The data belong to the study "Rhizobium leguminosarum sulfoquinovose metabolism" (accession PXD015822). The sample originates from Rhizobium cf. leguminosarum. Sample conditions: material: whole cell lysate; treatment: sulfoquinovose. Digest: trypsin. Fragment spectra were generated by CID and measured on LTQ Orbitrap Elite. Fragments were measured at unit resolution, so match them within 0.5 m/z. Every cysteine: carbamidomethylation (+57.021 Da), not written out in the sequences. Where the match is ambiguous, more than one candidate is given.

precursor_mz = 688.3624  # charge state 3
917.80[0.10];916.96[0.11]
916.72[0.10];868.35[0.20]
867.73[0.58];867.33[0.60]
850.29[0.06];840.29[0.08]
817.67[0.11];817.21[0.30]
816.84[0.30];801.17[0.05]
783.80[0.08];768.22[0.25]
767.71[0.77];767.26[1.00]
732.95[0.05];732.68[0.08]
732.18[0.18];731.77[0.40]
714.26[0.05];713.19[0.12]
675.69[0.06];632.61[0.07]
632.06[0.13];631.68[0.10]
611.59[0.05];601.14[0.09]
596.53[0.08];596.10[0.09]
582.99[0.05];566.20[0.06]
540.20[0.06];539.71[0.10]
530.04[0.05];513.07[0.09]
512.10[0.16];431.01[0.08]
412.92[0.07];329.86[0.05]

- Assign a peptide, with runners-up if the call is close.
  DDVTVAVTAIVEHPALDAAR (confidence 99%)

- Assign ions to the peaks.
  431.01 (b4) | 512.10 (y15 3+ or b5-H2O) | 539.71 (y10 2+) | 596.53 (y11 2+) | 601.14 (b6) | 632.06 (y12 2+) | 713.19 (y7) | 714.26 (y7 iso1) | 731.77 (y14 2+) | 767.26 (y15 2+) | 817.21 (y16 2+) | 850.29 (y8) | 867.33 (y17 2+) | 916.96 (y18 2+)

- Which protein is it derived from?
  ABC transporter permease (A4A59_01975, A0A154IML4, Rhizobium leguminosarum), residues 21 to 40 (not unique: other genes encoding it, 17).

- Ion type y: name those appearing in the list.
  y7, y8, y10, y11, y12, y14, y15, y16, y17 and y18.